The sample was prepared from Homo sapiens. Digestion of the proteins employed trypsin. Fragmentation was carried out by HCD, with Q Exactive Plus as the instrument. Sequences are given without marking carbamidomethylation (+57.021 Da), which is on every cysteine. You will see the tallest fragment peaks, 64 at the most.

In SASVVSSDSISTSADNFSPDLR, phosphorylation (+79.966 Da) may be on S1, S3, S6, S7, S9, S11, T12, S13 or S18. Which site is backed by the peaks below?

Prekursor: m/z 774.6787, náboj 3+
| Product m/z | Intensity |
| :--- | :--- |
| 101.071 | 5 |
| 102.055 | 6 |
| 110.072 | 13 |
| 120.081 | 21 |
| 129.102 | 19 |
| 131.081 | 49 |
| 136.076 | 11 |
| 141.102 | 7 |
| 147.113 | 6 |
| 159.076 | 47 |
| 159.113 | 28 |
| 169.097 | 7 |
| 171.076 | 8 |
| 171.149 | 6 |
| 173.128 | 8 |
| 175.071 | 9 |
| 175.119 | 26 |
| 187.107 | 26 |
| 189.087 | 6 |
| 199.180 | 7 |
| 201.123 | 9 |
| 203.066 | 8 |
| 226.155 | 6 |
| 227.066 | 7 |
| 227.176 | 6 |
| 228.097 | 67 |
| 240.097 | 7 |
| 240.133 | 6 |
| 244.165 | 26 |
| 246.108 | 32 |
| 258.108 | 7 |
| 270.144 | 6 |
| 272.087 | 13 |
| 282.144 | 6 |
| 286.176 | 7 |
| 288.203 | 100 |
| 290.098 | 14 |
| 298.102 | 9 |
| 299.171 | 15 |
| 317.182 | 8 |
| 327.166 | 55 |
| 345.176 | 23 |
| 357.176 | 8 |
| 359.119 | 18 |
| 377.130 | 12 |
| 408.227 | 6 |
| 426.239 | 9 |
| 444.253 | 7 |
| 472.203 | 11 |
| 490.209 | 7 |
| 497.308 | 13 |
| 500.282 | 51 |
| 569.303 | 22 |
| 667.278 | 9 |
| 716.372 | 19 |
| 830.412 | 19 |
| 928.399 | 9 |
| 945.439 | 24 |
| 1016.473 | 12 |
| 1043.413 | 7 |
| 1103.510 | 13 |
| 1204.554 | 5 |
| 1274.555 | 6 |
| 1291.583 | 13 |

Site assignment: S18 (SASVVSSDSISTSADNFS[Phospho]PDLR). The signal assigned to y5 at 667.278, y7 at 928.399 and y8 at 1043.413 is compatible with S18 and not with S13. Fits S18, not T12: y5 at 667.278, y7 at 928.399 and y8 at 1043.413. A fit to y5 at 667.278, y7 at 928.399 and y8 at 1043.413 is obtained with S18 and not with S11.

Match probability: 0.99
Fragment ions:
- 288.20: y2
- 228.10: b3-H2O
- 327.17: b4-H2O
- 500.28: y4
- 131.08: a2
- 159.08: b2
- 246.11: b3
- 159.11: int(SV-CO)
- 175.12: y1
- 187.11: int(SV)
- 945.44: y8-H3PO4
- 345.18: b4
- 569.30: y5-H3PO4
- 120.08: F immonium
- 716.37: y6-H3PO4
- 830.41: y7-H3PO4
- 290.10: int(SSD)
- 272.09: int(SSD-H2O)
- 1103.51: b12-H2O
- 1291.58: y12-H3PO4
- 377.13: int(SSDS)
- 1016.47: y9-H3PO4
- 928.40: y7
- 667.28: y5
- 201.12: int(SI)
- 426.24: b5-H2O
- 175.07: int(SS)
- 317.18: a4
- 171.08: int(ST-H2O)
- 203.07: int(SD)
- 173.13: int(SI-CO)
- 169.10: int(SV-H2O)
- 286.18: int(SVV)
- 1043.41: y8
- 189.09: int(ST)
- 1204.55: y11-H3PO4